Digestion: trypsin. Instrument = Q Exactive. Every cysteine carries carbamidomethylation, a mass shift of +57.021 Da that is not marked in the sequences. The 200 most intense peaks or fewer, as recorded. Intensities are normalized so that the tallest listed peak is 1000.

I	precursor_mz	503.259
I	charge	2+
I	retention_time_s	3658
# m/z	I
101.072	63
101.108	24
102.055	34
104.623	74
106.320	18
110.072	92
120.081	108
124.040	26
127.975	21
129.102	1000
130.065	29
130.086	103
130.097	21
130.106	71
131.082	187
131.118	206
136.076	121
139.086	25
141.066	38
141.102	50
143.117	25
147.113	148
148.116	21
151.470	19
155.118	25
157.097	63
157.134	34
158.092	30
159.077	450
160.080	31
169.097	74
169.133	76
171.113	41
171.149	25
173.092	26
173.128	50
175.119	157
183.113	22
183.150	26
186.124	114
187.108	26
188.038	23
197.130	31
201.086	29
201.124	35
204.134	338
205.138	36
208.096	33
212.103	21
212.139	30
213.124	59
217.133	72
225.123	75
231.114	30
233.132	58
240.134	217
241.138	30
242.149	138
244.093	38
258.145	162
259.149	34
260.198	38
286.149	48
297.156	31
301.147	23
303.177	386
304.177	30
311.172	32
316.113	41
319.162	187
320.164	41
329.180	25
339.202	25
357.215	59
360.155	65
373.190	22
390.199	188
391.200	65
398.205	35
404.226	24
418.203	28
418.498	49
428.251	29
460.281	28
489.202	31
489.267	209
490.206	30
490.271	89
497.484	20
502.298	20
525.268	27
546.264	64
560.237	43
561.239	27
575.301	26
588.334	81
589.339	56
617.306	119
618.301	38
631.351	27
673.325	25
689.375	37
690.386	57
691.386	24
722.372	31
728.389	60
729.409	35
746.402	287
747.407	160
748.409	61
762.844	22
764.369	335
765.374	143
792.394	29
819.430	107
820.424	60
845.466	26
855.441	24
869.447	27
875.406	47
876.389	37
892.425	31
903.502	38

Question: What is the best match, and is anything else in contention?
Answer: IQFAQDQR
Assignment confidence: confident, 99%

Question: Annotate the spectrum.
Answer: 303.177 -> y2, 764.369 -> y6, 175.119 -> y1, 765.374 -> y6 M+1, 242.149 -> b2, 617.306 -> y5, 120.081 -> F immonium, 225.123 -> b2-NH3, 546.264 -> y4, 101.072 -> Q immonium, 286.149 -> y2-NH3, 875.406 -> y7-NH3, 892.425 -> y7, 158.092 -> y1-NH3, 304.177 -> y2 M+1, 418.203 -> y3
Likely interfering peptide: TGVGTVVADGK [z=2] - 147.113 -> y1, 159.077 -> b2, 204.134 -> y2, 258.145 -> b3, 319.162 -> y3, 390.199 -> y4, 489.267 -> y5, 588.334 -> y6, 746.402 -> y8